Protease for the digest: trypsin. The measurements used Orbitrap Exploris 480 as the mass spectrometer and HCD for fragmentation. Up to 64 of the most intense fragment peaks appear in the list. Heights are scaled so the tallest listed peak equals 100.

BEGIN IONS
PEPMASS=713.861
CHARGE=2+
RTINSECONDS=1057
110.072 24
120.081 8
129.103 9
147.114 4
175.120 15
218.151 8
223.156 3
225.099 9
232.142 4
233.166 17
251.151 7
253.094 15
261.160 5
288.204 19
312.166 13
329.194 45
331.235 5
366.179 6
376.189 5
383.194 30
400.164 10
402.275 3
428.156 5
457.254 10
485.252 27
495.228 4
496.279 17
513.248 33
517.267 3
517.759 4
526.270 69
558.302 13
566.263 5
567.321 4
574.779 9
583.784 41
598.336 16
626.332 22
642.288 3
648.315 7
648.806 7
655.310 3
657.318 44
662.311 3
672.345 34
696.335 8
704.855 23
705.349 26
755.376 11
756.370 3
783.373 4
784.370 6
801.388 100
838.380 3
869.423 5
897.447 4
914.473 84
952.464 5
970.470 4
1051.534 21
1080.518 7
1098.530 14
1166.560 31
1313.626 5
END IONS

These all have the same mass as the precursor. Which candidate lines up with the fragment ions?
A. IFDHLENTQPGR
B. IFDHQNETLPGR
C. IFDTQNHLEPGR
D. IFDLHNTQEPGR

Answer: A

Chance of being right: 99%
Assigned peaks:
- imm H, 110.072
- imm F, 120.081
- y1, 175.120
- internal-HL-CO, 223.156
- internal-DH-CO, 225.099
- y2, 232.142
- a2, 233.166
- internal-HL, 251.151
- internal-DH, 253.094
- b2, 261.160
- y3-NH3, 312.166
- y3, 329.194
- internal-DHL, 366.179
- b3, 376.189
- internal-FDH, 400.164
- y4, 457.254
- a4, 485.252
- b4, 513.248
- y9-H2O^2, 517.267
- y9-NH3^2, 517.759
- y9^2, 526.270
- y5, 558.302
- y10-H2O^2, 574.779
- y10^2, 583.784
- a5, 598.336
- b5, 626.332
- y11-H2O^2, 648.315
- y11-NH3^2, 648.806
- y11^2, 657.318
- y6, 672.345
- parent-H2O^2, 704.855
- parent-NH3^2, 705.349
- b6, 755.376
- y7-H2O, 783.373
- y7, 801.388
- b7, 869.423
- y8-NH3, 897.447
- y8, 914.473
- b8-H2O, 952.464
- b8, 970.470
- y9, 1051.534
- b9-H2O, 1080.518
- b9, 1098.530
- y10, 1166.560
- y11, 1313.626